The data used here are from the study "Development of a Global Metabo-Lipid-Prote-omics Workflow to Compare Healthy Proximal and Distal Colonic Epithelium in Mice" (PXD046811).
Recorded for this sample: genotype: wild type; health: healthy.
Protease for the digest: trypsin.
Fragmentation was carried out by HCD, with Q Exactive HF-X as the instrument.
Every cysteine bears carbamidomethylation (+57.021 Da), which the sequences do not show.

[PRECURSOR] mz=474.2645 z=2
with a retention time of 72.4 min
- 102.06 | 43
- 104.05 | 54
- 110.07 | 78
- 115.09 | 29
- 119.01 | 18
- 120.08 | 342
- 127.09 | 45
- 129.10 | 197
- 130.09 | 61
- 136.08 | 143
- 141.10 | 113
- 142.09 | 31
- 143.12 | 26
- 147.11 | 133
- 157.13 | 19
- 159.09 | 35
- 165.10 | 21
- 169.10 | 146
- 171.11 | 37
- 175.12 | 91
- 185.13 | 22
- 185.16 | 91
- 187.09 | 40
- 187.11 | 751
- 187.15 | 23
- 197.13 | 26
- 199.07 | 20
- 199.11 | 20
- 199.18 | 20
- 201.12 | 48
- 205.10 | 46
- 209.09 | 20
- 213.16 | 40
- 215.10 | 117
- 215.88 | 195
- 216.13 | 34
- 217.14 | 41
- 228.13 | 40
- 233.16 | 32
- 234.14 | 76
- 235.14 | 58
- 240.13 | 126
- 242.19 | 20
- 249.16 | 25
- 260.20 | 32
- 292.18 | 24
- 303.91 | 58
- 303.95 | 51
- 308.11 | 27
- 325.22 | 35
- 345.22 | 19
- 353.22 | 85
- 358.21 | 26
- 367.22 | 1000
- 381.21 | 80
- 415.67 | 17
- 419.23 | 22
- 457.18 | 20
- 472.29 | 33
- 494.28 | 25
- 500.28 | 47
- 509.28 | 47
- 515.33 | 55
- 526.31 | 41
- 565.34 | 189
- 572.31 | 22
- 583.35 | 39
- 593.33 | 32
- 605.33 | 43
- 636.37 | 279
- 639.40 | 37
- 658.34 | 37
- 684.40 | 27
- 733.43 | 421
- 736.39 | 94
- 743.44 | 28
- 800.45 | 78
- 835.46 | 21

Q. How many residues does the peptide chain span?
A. Its length is 9 residues.

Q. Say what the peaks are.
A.
120.08 → Imm-F
129.10 → y_1-H2O
130.09 → y_1-NH3
141.10 → int(PA-CO)
147.11 → y_1
157.13 → int(AL-CO)
169.10 → int(PA)
185.13 → int(AL)
187.11 → a_2
197.13 → int(VP)
215.10 → b_2
216.13 → y_2-H2O
234.14 → y_2
240.13 → int(PAA)
353.22 → int(PAAL)
358.21 → y_7-H2O(2+)
367.22 → y_7(2+)
381.21 → y_3
419.23 → int(ALFS)
500.28 → int(PAALF)
565.34 → y_5
636.37 → y_6
733.43 → y_7

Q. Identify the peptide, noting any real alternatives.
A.
* DVPAALFSK | high, 99%

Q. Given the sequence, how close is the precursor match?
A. m/z (calc) = 474.2635; error = +2.2 ppm.

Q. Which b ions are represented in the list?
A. b2.

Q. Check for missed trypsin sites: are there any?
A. There are none.